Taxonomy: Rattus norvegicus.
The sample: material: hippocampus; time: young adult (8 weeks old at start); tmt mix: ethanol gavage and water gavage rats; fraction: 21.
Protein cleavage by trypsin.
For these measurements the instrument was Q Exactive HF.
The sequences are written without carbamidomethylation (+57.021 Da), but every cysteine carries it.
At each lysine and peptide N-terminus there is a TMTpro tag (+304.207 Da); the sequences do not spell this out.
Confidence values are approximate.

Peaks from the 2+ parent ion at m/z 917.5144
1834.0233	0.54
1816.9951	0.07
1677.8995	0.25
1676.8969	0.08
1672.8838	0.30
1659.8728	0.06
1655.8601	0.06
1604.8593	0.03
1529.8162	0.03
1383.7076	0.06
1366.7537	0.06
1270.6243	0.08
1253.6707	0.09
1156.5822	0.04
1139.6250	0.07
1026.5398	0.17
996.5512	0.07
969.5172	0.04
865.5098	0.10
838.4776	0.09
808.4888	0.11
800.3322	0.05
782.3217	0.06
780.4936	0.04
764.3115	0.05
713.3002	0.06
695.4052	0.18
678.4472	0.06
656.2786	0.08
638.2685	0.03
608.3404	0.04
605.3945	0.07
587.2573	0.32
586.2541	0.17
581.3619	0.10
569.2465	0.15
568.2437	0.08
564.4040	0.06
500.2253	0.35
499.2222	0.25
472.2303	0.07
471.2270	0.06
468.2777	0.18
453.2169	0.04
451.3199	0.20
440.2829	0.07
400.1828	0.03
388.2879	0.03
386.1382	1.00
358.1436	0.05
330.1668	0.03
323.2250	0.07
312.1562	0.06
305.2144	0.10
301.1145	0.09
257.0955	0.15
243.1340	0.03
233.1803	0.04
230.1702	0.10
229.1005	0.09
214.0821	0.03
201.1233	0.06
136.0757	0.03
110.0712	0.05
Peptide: YLNLGMCNLK (60%); or YLNLGMCNIK (35%)
Leucine and isoleucine cannot be told apart here.
Assignments for the leading candidate:
imm(Y)	136.0757
intact tag	305.2144
a1	440.2829
y1	451.3199
b1	468.2777
y2	564.4040
b2	581.3619
y3	678.4472
b3	695.4052
a4	780.4936
b4	808.4888
y4	838.4776
b5	865.5098
y5	969.5172
b6	996.5512
y6	1026.5398
y7	1139.6250
b7	1156.5822
y8	1253.6707
b8	1270.6243
y9	1366.7537
b9	1383.7076
parent	1834.0233